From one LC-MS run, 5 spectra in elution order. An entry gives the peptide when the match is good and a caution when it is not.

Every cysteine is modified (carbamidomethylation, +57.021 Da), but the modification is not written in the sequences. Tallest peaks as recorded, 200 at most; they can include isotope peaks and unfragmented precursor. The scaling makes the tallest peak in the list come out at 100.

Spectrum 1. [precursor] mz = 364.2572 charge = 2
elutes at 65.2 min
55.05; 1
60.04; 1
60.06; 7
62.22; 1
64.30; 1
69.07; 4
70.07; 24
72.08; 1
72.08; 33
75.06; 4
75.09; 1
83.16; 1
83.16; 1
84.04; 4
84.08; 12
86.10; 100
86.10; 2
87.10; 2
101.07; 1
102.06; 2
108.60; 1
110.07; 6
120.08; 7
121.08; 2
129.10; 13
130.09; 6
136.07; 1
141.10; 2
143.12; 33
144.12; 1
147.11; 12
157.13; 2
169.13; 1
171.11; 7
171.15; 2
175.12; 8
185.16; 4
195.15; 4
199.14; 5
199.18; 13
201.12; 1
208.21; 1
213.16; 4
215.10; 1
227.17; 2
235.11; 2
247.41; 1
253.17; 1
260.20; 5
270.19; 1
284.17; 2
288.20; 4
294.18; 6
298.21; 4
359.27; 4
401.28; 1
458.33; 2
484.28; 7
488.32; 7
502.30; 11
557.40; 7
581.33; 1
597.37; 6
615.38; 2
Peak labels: 147.11 -> y1, 260.20 -> y2, 359.27 -> y3, 458.33 -> y4, 557.40 -> y5, 171.11 -> b2, 129.10 -> y1-H2O, 130.09 -> y1-NH3, 143.12 -> a2, 171.15 -> internal-VV-CO, 185.16 -> internal-IV-CO, 199.14 -> internal-VV, 213.16 -> internal-IV, 298.21 -> internal-VVV, 72.08 -> V immonium, 84.08 -> K-NH3 immonium, 86.10 -> L/I immonium, 87.10 -> L/I immonium iso1, 144.12 -> a2 iso1
Top hit: GIVVVLK (leaning)

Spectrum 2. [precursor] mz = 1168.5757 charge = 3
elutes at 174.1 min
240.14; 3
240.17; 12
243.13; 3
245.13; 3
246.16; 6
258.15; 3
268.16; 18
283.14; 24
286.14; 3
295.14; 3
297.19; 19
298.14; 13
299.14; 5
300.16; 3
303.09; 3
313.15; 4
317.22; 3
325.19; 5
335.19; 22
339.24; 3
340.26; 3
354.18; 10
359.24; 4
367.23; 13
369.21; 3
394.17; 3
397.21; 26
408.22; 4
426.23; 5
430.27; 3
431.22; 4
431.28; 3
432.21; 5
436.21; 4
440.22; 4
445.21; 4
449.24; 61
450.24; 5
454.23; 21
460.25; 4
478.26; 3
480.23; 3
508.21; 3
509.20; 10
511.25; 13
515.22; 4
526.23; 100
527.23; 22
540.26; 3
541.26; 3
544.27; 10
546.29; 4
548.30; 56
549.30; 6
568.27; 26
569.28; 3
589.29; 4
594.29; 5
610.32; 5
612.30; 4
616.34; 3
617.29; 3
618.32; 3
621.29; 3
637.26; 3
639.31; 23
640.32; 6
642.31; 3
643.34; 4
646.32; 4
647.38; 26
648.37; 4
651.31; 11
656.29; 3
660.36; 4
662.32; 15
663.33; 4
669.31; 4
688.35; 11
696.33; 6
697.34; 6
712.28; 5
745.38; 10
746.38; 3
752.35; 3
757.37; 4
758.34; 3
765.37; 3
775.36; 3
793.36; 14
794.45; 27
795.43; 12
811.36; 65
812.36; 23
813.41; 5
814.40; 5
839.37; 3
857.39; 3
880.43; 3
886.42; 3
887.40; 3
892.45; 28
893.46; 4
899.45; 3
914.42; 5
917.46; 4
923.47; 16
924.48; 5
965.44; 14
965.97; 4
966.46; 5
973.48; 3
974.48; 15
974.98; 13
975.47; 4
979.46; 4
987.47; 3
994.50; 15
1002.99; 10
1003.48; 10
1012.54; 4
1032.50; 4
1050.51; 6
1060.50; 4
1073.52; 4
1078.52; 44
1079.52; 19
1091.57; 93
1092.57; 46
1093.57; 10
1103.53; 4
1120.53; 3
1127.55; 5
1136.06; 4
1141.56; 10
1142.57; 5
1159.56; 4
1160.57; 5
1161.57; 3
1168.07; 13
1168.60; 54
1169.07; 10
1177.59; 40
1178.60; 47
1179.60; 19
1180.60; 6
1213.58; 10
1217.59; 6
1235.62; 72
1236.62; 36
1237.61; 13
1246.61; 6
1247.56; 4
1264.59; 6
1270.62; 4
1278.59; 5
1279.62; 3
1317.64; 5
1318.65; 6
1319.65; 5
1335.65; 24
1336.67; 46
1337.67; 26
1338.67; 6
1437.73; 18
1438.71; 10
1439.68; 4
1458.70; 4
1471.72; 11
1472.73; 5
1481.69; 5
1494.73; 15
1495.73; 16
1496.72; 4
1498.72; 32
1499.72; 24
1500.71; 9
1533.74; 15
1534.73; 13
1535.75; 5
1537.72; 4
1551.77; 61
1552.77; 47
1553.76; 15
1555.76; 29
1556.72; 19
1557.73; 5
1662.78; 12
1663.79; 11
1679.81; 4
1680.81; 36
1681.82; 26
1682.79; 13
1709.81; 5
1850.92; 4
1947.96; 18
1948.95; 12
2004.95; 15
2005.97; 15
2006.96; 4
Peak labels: 335.19 -> y3, 449.24 -> y4, 548.30 -> y5, 647.38 -> y6, 794.45 -> y7, 923.47 -> y8, 994.50 -> y9, 1091.57 -> y10, 546.29 -> y10^2+, 1178.60 -> y11, 1235.62 -> y12, 618.32 -> y12^2+, 1336.67 -> y13, 1437.73 -> y14, 1494.73 -> y15, 1551.77 -> y16, 1680.81 -> y17, 1850.92 -> y19, 1947.96 -> y20, 974.48 -> y20^2+, 2004.95 -> y21, 1002.99 -> y21^2+, 286.14 -> b3, 440.22 -> b5, 568.27 -> b6, 639.31 -> b7, 696.33 -> b8, 811.36 -> b9, 965.44 -> b11, 1078.52 -> b12, 1177.59 -> b13, 1264.59 -> b14, 1335.65 -> b15, 1498.72 -> b16, 1555.76 -> b17, 1709.81 -> b19, 431.22 -> y4-H2O, 432.21 -> y4-NH3, 1217.59 -> y12-H2O, 1533.74 -> y16-H2O, 1662.78 -> y17-H2O, 917.46 -> y19-NH3^2+, 965.97 -> y20-NH3^2+, 1060.50 -> b12-H2O, 1159.56 -> b13-H2O, 1160.57 -> b13-NH3, 1246.61 -> b14-H2O, 1317.64 -> b15-H2O, 1318.65 -> b15-NH3, 1481.69 -> b16-NH3, 1537.72 -> b17-H2O, 258.15 -> a3, 1236.62 -> a14, 1681.82 -> a19, 243.13 -> internal-LE, 268.16 -> internal-PGL, 283.14 -> internal-PGQ, 298.14 -> internal-PAE, 300.16 -> internal-GLE, 325.19 -> internal-GPGL, 354.18 -> internal-PGQA, 367.23 -> internal-PGLV, 397.21 -> internal-PGLE, 445.21 -> internal-PAEF, 454.23 -> internal-PGLEG, 460.25 -> internal-FVVN, 511.25 -> internal-PGLEGG, 526.23 -> internal-PGQAGD, 544.27 -> internal-PAEFV, 450.24 -> y4 iso1, 527.23 -> internal-PGQAGD iso1, 549.30 -> y5 iso1, 569.28 -> b6 iso1, 640.32 -> b7 iso1, 697.34 -> b8 iso1, 812.36 -> b9 iso1, 924.48 -> y8 iso1, 974.98 -> y20^2+ iso1, 1003.48 -> y21^2+ iso1, 1079.52 -> b12 iso1, 1092.57 -> y10 iso1, 1093.57 -> y10 iso2, 1161.57 -> b13-NH3 iso1, 1179.60 -> y11 iso1, 1180.60 -> y11 iso2, 1319.65 -> b15-NH3 iso1, 1337.67 -> y13 iso1, 1338.67 -> y13 iso2, 1495.73 -> y15 iso1, 1496.72 -> y15 iso2, 1499.72 -> b16 iso1, 1500.71 -> b16 iso2, 1552.77 -> y16 iso1, 1553.76 -> y16 iso2, 1663.79 -> y17-H2O iso1, 1948.95 -> y20 iso1, 2005.97 -> y21 iso1, 2006.96 -> y21 iso2
Top hit: VGEPGQAGDPGLVSAYGPGLEGGTTGSPAEFVVNTSK with an M+1 precursor (confident)
Molecular formula: C152H236N40O55
Explained intensity: 75%

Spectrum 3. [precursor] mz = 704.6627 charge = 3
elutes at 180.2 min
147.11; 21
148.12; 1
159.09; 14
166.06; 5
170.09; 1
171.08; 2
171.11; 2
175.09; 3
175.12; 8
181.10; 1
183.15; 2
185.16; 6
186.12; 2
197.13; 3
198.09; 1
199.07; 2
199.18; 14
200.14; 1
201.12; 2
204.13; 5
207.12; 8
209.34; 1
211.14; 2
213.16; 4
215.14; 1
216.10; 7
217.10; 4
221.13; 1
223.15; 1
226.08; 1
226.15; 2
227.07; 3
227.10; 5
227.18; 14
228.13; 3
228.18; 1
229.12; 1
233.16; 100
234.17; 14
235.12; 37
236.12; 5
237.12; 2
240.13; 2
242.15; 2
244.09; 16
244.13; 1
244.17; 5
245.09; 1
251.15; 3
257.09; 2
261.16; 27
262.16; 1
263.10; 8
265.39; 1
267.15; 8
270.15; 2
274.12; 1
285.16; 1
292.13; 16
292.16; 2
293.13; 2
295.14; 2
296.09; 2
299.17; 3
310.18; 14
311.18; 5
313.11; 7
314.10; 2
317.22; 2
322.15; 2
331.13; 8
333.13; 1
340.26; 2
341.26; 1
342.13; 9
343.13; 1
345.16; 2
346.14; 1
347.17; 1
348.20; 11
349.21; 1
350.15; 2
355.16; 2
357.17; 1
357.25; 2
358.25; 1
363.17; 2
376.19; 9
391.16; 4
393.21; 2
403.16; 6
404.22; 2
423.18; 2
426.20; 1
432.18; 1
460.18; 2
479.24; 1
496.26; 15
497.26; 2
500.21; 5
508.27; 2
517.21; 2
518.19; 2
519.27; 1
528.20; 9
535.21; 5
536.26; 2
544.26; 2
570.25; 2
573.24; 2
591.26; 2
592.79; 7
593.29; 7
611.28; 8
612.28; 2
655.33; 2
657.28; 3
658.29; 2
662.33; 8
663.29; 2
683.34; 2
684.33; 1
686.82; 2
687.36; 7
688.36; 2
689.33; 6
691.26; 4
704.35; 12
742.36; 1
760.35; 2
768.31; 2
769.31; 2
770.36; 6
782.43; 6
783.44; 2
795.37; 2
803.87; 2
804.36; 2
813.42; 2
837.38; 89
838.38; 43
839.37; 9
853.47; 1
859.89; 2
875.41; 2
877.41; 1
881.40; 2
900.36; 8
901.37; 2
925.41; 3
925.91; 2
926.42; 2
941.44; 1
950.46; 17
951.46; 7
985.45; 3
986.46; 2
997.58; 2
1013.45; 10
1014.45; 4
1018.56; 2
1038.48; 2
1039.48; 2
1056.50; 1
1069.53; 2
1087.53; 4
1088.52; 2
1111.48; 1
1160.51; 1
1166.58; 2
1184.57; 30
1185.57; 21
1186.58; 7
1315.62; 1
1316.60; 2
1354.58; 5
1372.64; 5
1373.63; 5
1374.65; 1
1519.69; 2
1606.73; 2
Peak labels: 147.11 -> y1, 310.18 -> y2, 496.26 -> y3, 611.28 -> y4, 837.38 -> y6, 950.46 -> y7, 1087.53 -> y8, 544.26 -> y8^2+, 1184.57 -> y9, 592.79 -> y9^2+, 1315.62 -> y10, 1372.64 -> y11, 686.82 -> y11^2+, 1519.69 -> y12, 760.35 -> y12^2+, 1606.73 -> y13, 803.87 -> y13^2+, 925.41 -> y15^2+, 261.16 -> b2, 376.19 -> b3, 795.37 -> b7, 926.42 -> b8, 1160.51 -> b10, 292.16 -> y2-H2O, 233.16 -> a2, 183.15 -> internal-IP-CO, 198.09 -> internal-QS-H2O, 207.12 -> internal-PH-CO, 211.14 -> internal-IP, 216.10 -> internal-QS, 223.15 -> internal-HI-CO, 227.10 -> internal-PE, 235.12 -> internal-PH, 244.09 -> internal-DQ, 251.15 -> internal-HI, 263.10 -> internal-FD, 274.12 -> internal-SFG-H2O, 292.13 -> internal-SFG, 313.11 -> internal-DQS-H2O, 322.15 -> internal-WY-CO, 331.13 -> internal-DQS, 342.13 -> internal-PED, 345.16 -> internal-QSF-H2O, 348.20 -> internal-PHI, 350.15 -> internal-WY, 363.17 -> internal-QSF, 391.16 -> internal-FDQ, 423.18 -> internal-GMPH, 479.24 -> internal-MPHI, 689.33 -> internal-PHIPED, 159.09 -> W immonium, 148.12 -> y1 iso1, 234.17 -> a2 iso1, 236.12 -> internal-PH iso1, 237.12 -> internal-PH iso2, 245.09 -> internal-DQ iso1, 262.16 -> b2 iso1, 293.13 -> internal-SFG iso1, 311.18 -> y2 iso1, 343.13 -> internal-PED iso1, 349.21 -> internal-PHI iso1, 497.26 -> y3 iso1, 593.29 -> y9^2+ iso1, 612.28 -> y4 iso1, 838.38 -> y6 iso1, 839.37 -> y6 iso2, 925.91 -> y15^2+ iso1, 951.46 -> y7 iso1, 1185.57 -> y9 iso1, 1186.58 -> y9 iso2, 1373.63 -> y11 iso1, 1374.65 -> y11 iso2
Top hit: LFDQSFGMPHIPEDWYK with an M+2 precursor (confident)
Molecular formula: C100H136N22O27S
Explained intensity: 69%

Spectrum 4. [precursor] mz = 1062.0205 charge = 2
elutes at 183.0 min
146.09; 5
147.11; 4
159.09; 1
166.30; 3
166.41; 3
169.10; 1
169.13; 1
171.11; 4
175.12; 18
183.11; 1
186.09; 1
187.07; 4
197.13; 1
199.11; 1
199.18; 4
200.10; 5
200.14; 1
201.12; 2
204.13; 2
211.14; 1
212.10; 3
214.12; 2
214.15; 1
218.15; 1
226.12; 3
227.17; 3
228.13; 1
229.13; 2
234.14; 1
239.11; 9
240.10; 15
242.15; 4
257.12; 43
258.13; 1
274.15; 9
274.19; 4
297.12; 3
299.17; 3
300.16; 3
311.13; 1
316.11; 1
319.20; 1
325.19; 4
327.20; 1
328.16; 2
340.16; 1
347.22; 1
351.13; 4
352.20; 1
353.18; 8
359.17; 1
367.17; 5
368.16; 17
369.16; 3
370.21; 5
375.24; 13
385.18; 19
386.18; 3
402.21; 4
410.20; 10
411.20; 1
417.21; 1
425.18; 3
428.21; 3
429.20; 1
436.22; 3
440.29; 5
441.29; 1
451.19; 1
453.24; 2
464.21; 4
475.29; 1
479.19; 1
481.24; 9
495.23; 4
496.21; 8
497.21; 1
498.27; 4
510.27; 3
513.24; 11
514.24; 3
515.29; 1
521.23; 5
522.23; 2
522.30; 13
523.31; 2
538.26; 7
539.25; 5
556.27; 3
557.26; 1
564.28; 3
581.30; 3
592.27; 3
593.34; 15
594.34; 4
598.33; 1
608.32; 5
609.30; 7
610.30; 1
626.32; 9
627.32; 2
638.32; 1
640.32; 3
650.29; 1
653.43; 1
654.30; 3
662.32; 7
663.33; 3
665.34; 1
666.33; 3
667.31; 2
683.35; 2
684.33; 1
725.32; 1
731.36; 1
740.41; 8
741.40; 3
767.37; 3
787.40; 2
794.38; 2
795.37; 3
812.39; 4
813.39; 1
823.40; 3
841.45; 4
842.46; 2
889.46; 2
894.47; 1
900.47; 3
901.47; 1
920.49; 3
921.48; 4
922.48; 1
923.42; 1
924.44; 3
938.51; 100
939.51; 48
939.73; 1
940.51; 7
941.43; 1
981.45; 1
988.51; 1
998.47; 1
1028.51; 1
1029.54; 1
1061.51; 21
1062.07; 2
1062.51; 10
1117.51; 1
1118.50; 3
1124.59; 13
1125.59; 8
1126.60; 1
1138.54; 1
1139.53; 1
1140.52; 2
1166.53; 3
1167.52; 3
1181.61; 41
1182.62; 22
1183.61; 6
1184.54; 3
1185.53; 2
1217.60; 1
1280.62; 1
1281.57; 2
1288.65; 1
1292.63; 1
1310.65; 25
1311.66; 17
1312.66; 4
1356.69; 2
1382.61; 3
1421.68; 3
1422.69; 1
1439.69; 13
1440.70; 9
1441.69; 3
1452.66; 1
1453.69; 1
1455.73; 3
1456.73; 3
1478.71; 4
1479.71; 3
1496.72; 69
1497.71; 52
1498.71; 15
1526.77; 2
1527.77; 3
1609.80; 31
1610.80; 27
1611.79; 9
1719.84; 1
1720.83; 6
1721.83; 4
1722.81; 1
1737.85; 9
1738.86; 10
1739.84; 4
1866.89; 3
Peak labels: 175.12 -> y1, 274.19 -> y2, 375.24 -> y3, 522.30 -> y4, 593.34 -> y5, 740.41 -> y6, 841.45 -> y7, 938.51 -> y8, 1124.59 -> y9, 1181.61 -> y10, 1310.65 -> y11, 1439.69 -> y12, 1496.72 -> y13, 1609.80 -> y14, 1737.85 -> y15, 257.12 -> b3, 385.18 -> b4, 513.24 -> b5, 626.32 -> b6, 683.35 -> b7, 812.39 -> b8, 941.43 -> b9, 1184.54 -> b11, 1281.57 -> b12, 921.48 -> y8-NH3, 1292.63 -> y11-H2O, 1421.68 -> y12-H2O, 1478.71 -> y13-H2O, 1719.84 -> y15-H2O, 1720.83 -> y15-NH3, 239.11 -> b3-H2O, 240.10 -> b3-NH3, 367.17 -> b4-H2O, 368.16 -> b4-NH3, 495.23 -> b5-H2O, 496.21 -> b5-NH3, 608.32 -> b6-H2O, 609.30 -> b6-NH3, 665.34 -> b7-H2O, 666.33 -> b7-NH3, 794.38 -> b8-H2O, 795.37 -> b8-NH3, 923.42 -> b9-H2O, 1166.53 -> b11-H2O, 1167.52 -> b11-NH3, 229.13 -> a3, 598.33 -> a6, 1061.51 -> precursor^2+, 171.11 -> internal-LG, 183.11 -> internal-TV-H2O, 187.07 -> internal-GE, 199.11 -> internal-PT, 200.10 -> internal-AQ, 201.12 -> internal-TV, 214.15 -> internal-QL-CO, 242.15 -> internal-QL, 299.17 -> internal-QLG, 300.16 -> internal-LGE, 316.11 -> internal-GEE, 328.16 -> internal-AQQ, 370.21 -> internal-QQL, 417.21 -> internal-PTFA, 428.21 -> internal-QLGE, 429.20 -> internal-LGEE, 498.27 -> internal-QQQL, 564.28 -> internal-PTFAF, 159.09 -> W immonium, 258.13 -> b3 iso1, 369.16 -> b4-NH3 iso1, 514.24 -> b5 iso1, 523.31 -> y4 iso1, 610.30 -> b6-NH3 iso1, 813.39 -> b8 iso1, 842.46 -> y7 iso1, 922.48 -> y8-NH3 iso1, 939.51 -> y8 iso1, 940.51 -> y8 iso2, 1125.59 -> y9 iso1, 1126.60 -> y9 iso2, 1182.62 -> y10 iso1, 1183.61 -> y10 iso2, 1185.53 -> b11 iso1, 1311.66 -> y11 iso1, 1312.66 -> y11 iso2, 1422.69 -> y12-H2O iso1, 1440.70 -> y12 iso1, 1441.69 -> y12 iso2, 1479.71 -> y13-H2O iso1, 1497.71 -> y13 iso1, 1498.71 -> y13 iso2, 1610.80 -> y14 iso1, 1721.83 -> y15-NH3 iso1, 1738.86 -> y15 iso1
Top hit: GAQQQLGEEGWPTFAFTVR with an M+1 precursor (confident)
Molecular formula: C96H140N26O29
Explained intensity: 76%

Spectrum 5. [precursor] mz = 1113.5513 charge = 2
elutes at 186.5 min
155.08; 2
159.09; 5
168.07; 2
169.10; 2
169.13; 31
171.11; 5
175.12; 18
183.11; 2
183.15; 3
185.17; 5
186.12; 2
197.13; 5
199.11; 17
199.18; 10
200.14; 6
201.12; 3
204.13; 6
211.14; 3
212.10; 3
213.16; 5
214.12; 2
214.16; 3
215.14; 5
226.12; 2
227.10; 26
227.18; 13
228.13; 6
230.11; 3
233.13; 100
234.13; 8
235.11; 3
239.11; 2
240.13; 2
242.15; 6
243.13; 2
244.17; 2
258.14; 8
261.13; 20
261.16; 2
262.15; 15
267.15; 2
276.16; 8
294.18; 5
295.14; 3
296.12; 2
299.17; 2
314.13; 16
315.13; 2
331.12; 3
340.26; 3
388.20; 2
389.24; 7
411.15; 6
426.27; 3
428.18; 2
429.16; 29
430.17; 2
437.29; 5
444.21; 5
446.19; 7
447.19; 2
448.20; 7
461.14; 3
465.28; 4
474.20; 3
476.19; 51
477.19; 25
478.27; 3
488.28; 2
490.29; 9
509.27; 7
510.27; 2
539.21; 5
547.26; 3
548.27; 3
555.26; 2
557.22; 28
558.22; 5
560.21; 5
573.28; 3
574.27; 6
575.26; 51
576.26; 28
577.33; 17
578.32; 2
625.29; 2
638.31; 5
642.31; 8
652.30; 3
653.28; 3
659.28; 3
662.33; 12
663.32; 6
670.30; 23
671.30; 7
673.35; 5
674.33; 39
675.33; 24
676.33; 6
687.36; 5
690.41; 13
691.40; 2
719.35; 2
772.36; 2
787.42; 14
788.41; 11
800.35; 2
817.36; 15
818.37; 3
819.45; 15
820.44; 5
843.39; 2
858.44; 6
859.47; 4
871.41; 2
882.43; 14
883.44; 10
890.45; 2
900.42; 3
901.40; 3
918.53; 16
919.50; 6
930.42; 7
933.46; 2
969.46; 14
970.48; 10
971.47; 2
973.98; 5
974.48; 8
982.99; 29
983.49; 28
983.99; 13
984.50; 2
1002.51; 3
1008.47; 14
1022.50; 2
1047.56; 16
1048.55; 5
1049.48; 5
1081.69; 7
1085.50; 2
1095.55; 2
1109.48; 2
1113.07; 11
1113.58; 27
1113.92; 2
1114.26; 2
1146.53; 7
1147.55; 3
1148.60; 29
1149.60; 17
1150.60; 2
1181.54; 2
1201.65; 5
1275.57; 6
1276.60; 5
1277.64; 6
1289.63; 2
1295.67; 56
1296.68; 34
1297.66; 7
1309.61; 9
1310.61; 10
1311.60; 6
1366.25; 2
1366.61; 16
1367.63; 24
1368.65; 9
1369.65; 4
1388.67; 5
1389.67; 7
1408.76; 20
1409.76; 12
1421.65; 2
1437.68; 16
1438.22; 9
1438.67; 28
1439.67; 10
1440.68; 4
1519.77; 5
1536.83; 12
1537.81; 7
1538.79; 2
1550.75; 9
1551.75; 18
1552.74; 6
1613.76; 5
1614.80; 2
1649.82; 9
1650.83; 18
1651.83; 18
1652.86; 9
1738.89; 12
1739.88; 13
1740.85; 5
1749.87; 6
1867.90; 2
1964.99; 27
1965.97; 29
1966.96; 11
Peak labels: 276.16 -> y2, 389.24 -> y3, 490.29 -> y4, 577.33 -> y5, 690.41 -> y6, 819.45 -> y7, 918.53 -> y8, 1047.56 -> y9, 1148.60 -> y10, 1295.67 -> y11, 1408.76 -> y12, 1536.83 -> y13, 1738.89 -> y15, 1867.90 -> y16, 1964.99 -> y17, 982.99 -> y17^2+, 261.13 -> b2, 930.42 -> b8, 258.14 -> y2-H2O, 1277.64 -> y11-H2O, 1519.77 -> y13-NH3, 973.98 -> y17-H2O^2+, 974.48 -> y17-NH3^2+, 197.13 -> b2-CH4SO, 294.18 -> b3-CH4SO, 625.29 -> b6-CH4SO, 1388.67 -> b12-H2O, 233.13 -> a2, 314.13 -> internal-PES, 331.12 -> internal-SDQ, 429.16 -> internal-PESD, 444.21 -> internal-SDQI, 557.22 -> internal-PESDQ, 670.30 -> internal-PESDQI, 234.13 -> a2 iso1, 315.13 -> internal-PES iso1, 558.22 -> internal-PESDQ iso1, 671.30 -> internal-PESDQI iso1, 983.49 -> y17^2+ iso1, 983.99 -> y17^2+ iso2, 984.50 -> y17^2+ iso3, 1149.60 -> y10 iso1, 1150.60 -> y10 iso2, 1296.68 -> y11 iso1, 1389.67 -> b12-H2O iso1, 1409.76 -> y12 iso1, 1739.88 -> y15 iso1
Top hit: M(+15.99)IPESDQIFTEVELSTLEK with an M+1 precursor (confident)
Molecular formula: C97H157N21O36S
Explained intensity: 38%

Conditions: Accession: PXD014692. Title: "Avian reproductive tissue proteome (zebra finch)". Sample organism: Taeniopygia guttata. Recorded for this sample: run type: fraction series; extract: RIPA buffer protein extract, SDS-PAGE in-gel tryptic digest. The digest was prepared with trypsin. Note that the data were acquired on Q Exactive with HCD fragmentation.